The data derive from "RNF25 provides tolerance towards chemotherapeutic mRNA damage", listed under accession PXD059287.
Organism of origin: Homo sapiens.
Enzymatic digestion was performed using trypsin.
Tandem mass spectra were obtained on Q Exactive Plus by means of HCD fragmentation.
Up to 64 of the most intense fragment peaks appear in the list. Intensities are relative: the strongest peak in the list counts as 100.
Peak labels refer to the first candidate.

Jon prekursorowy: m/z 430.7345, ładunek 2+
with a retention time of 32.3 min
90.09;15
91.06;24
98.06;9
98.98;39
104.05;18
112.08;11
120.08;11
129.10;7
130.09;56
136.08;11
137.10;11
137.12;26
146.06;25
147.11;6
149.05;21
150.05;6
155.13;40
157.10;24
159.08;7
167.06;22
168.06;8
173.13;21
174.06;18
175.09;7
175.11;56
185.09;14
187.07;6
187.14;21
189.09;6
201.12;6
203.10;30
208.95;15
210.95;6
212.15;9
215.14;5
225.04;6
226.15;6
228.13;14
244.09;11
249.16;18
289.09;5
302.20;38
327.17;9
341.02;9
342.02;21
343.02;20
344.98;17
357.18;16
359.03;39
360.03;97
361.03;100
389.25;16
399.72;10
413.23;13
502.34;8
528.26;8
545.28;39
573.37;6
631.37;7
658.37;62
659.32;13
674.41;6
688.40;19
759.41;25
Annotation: y1+ at 155.13 | y2+ at 302.20 | y4+ at 545.28 | y5+ at 658.37 | y6+ at 759.41 | b2+ at 203.10 | y1-H2O+ at 137.12 | y3-H2O+ at 413.23 | y4-NH3+ at 528.26 | b2-H2O+ at 185.09 | a2+ at 175.11 | internal LNE at 357.18 | F immonium at 120.08
Best match: TTLNEFK(+8.01) [very strong]
PTMs: a heavy SILAC label on K7 | Chemical formula: C32[13C]6H61N7[15N]2O13 | Error: +1.6 ppm | Share of listed intensity explained: 30% | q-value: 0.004 | Protein: Serine/threonine-protein kinase RIO3 (RIOK3, O14730) | Observed mass: 859.454 Da | Order taken from the database: N4-E5